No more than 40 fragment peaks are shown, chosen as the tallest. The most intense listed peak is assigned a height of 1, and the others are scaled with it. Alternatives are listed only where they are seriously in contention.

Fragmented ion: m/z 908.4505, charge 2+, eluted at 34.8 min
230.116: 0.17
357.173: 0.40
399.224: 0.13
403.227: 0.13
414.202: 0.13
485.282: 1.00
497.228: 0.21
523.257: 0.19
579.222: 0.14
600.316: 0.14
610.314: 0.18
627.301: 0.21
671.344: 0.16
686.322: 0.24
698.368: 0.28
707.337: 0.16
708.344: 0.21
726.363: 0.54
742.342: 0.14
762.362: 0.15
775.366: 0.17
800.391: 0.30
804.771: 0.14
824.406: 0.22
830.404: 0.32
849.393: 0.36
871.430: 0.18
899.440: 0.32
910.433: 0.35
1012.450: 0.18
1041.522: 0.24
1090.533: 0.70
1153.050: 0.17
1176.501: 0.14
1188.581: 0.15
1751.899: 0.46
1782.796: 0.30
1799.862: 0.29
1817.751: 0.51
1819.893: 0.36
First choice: IGGELSAM[Oxidation]GLAEADPAAAR (high, 90%)
PTMs: oxidation on M8; Theoretical neutral mass: 1814.8833 Da; Precursor mass error: +1.8 ppm; Explained intensity: 30%; Order not fixed by the main ion series: I1-E4, L5-A7, G9-L10, P15-R19
Annotated peaks:
b4	357.173
y5	485.282
y6	600.316
b7-H2O	610.314
y7	671.344
b8	775.366
y8	800.391
y9	871.430
p-H2O^2	899.440
y11	1041.522
y12	1188.581

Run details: Sampled organism(s): Caulobacter vibrioides NA1000. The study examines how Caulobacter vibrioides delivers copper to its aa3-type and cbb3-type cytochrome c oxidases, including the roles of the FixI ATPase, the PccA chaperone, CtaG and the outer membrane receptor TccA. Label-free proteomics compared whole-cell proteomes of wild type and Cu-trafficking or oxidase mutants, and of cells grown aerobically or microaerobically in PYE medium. Experimental condition: strain: NA1000; material: whole cells. enzyme=trypsin. Acquisition instrument: timsTOF Pro.